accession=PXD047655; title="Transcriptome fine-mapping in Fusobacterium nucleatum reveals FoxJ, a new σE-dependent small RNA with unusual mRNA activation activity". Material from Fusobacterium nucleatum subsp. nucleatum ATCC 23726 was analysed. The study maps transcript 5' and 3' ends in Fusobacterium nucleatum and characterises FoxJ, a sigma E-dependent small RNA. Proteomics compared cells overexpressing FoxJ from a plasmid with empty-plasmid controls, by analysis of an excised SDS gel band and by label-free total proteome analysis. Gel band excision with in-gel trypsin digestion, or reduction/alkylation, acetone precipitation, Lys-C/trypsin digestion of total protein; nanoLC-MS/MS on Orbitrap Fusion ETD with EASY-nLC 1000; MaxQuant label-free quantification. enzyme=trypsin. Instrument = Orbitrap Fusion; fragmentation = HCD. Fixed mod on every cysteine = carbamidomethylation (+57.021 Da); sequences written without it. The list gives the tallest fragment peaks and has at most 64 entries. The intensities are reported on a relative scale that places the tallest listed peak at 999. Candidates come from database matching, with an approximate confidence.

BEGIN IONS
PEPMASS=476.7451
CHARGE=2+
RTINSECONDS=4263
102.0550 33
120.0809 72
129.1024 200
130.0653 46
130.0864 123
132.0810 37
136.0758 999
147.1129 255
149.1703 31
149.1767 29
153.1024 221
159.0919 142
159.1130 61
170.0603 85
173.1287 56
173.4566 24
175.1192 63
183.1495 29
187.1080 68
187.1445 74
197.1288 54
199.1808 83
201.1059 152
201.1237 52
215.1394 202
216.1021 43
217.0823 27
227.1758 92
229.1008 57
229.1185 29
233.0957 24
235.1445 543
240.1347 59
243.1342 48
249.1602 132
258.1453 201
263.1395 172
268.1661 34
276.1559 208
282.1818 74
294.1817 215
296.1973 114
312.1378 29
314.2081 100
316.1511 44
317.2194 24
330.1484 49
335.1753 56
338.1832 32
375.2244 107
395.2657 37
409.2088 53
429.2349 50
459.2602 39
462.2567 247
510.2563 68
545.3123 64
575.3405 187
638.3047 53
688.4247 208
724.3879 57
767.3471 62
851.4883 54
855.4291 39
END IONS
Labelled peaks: 147.1129: y1 +K, 294.1817: y2 +F, 409.2088: y3 +D, 510.2563: y4 +T, 724.3879: y6 +TI, 855.4291: y7 +M, 229.1008: b2 +PM, 330.1484: b3 +T, 129.1024: y1-H2O, 130.0864: y1-NH3, 312.1378: b3-H2O, 201.1059: a2, 120.0809: imm(F)
Top hit: PMTITDFK (confidence 99%)
Formula: C43H69N9O13S
Mass error: +2.2 ppm
Backbone bonds with an ion: 7 of 7
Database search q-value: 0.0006
Taxon: Fusobacterium nucleatum
Observed mass: 951.476 Da
Residues the ladder does not order: none